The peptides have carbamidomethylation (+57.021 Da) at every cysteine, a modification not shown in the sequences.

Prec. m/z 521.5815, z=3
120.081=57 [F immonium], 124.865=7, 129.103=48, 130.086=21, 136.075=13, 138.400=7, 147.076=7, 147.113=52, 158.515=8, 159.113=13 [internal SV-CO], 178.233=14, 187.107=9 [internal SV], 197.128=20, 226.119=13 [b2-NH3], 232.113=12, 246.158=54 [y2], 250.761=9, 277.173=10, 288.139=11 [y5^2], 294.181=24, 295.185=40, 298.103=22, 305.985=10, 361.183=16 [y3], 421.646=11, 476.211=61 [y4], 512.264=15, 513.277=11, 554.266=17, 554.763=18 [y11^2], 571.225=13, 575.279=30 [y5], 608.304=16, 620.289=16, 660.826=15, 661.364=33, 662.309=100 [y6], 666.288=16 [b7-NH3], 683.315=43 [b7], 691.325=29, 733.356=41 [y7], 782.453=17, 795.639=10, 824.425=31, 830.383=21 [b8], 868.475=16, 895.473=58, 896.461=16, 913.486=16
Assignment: NKPDNGGFASVDDAR [0.99]
Precursor error: +6.8 ppm; Explained intensity: 43%; Bond coverage: 8 of 14; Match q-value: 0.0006; Precursor neutral mass: 1561.723 Da; Stretches of unproven order: N1-D4, N5-G7, A14-R15

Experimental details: Digestion protease: trypsin. Instrument = Orbitrap Fusion Lumos; fragmentation = HCD.